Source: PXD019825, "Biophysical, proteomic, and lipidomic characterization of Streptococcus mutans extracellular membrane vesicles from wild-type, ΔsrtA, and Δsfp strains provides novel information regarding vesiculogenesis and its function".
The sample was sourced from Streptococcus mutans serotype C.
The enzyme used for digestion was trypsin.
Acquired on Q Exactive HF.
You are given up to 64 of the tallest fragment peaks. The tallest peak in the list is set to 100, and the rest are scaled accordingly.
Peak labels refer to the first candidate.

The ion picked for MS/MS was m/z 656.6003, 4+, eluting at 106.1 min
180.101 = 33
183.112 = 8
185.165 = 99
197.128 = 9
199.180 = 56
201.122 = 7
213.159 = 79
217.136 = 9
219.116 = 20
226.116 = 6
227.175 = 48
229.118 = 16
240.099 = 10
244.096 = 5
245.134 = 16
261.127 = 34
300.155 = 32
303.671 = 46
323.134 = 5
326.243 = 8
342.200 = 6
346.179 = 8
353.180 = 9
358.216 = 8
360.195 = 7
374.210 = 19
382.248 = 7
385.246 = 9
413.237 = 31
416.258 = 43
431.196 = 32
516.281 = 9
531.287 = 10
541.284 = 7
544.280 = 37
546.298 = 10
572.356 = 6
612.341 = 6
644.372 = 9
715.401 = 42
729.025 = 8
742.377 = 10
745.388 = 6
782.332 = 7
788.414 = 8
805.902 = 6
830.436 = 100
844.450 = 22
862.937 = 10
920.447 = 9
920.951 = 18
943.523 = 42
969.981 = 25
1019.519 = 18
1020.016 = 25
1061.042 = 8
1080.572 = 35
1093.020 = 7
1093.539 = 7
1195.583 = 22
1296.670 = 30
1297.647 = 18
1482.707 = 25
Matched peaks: {"y3+": 416.26, "y4+": 531.29, "y5+": 644.37, "y6+": 715.40, "y7+": 830.44, "y8+": 943.52, "y9+": 1080.57, "y11+": 1296.67, "y12+": 1482.71, "y13++": 805.90, "y14++": 862.94, "y15++": 920.45, "y16++": 969.98, "y17++": 1019.52, "y18++": 1093.02, "y18+++": 729.03, "b2+": 213.16, "b3+": 326.24, "y18-CH4SO++": 1061.04, "a2+": 185.17, "int LI-CO": 199.18, "int ID-CO": 201.12, "int LI": 227.18, "int ID": 229.12, "int LM[Oxidation]": 261.13, "int IDA": 300.16, "int M[Oxidation]VV": 346.18, "int LM[Oxidation]V": 360.20, "int ILM[Oxidation]": 374.21, "int IDAL": 413.24, "y15++ isotope": 920.95, "y17++ isotope": 1020.02}
Hits:
- VLILM[Oxidation]VVDNKWTDHIDALDQLR | secure
Formula: C117H191N31O35S
Calculated monoisotopic mass: 2622.3840 Da
Error: -4.5 ppm
Share of listed intensity explained: 69%
Organism: Streptococcus mutans
Neutral mass: 2622.372 Da
Residues whose order the peaks leave open: V1-L2, T12-D13, Q20-R22